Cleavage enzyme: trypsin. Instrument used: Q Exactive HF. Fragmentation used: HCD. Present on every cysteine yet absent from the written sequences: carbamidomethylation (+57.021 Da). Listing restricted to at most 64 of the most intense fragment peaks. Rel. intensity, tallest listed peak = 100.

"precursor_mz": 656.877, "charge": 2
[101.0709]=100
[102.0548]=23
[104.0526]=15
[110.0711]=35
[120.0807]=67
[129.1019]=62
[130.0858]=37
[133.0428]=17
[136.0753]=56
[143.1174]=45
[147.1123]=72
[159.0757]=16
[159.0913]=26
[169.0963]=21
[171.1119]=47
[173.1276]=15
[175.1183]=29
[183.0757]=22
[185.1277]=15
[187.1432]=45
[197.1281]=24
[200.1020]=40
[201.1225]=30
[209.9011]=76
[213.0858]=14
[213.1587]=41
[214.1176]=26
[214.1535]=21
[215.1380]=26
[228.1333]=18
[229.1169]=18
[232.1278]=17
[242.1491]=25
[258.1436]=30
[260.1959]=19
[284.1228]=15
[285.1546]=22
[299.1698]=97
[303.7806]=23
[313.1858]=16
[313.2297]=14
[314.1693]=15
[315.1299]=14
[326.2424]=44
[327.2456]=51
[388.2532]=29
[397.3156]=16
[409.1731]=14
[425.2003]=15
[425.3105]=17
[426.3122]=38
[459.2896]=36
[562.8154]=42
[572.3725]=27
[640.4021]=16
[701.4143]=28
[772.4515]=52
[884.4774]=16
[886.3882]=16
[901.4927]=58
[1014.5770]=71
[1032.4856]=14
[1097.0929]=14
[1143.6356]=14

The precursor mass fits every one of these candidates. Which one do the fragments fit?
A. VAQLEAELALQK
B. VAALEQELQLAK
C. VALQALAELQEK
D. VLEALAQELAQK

VAQLEAELALQK, candidate A. Series b and y, matched ions: 10 for A, 6 for B, 3 for C and 3 for D.

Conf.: 0.99
Peak assignments:
  147.11 y1
  388.25 y3
  459.29 y4
  572.37 y5
  701.41 y6
  772.45 y7
  901.49 y8
  1014.58 y9
  171.11 b2
  299.17 b3
  129.10 y1-H2O
  130.09 y1-NH3
  258.14 y2-NH3
  562.82 y10-H2O^2
  143.12 a2
  313.19 int. AQL
  314.17 int. LEA
  101.07 imm(Q)
  102.05 imm(E)